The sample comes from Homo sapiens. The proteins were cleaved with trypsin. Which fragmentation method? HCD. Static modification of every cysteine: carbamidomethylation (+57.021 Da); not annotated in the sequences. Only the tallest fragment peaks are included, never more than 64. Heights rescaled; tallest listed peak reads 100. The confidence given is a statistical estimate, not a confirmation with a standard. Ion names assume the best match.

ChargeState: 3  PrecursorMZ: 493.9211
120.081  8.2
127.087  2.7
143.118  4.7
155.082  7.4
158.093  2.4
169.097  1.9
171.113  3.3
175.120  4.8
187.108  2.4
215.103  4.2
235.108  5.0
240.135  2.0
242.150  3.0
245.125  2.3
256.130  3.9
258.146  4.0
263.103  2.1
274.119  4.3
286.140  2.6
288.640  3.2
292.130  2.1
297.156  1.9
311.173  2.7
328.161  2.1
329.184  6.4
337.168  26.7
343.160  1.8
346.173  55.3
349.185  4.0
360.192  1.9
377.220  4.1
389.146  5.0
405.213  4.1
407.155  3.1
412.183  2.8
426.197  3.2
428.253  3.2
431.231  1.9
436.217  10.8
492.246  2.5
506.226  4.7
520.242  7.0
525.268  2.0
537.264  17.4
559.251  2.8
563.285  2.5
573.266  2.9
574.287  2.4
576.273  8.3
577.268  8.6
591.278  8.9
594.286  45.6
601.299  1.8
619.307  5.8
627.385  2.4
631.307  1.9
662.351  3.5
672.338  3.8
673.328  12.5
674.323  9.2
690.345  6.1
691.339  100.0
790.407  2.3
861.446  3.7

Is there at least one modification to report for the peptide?
No, none to report.

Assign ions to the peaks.
mz,ion
175.120,y1
349.185,y3
436.217,y4
537.264,y5
594.286,y6
691.339,y7
346.173,y7++
790.407,y8
861.446,y9
215.103,b2
506.226,b5
619.307,b6
690.345,b7
158.093,y1-NH3
245.125,y2-NH3
520.242,y5-NH3
576.273,y6-H2O
288.640,y6-H2O++
673.328,y7-H2O
337.168,y7-H2O++
601.299,b6-H2O
672.338,b7-H2O
187.108,a2
662.351,a7
127.087,internal-PG-CO
143.118,internal-GI-CO
155.082,internal-PG
171.113,internal-GI
235.108,internal-FS
240.135,internal-SGI-H2O
242.150,internal-GIA
256.130,internal-PGT
258.146,internal-SGI
263.103,internal-DF
274.119,internal-FSG-H2O
292.130,internal-FSG
329.184,internal-SGIA
343.160,internal-PGTS
405.213,internal-FSGI
407.155,internal-DFSG
120.081,imm. F

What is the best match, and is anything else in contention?
1) VDFSGIAVPGTSSSR | 99%

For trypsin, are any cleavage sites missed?
There are none.

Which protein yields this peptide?
Protein DDI1 homolog 1 (DDI1, Q8WTU0), residues 94 to 108.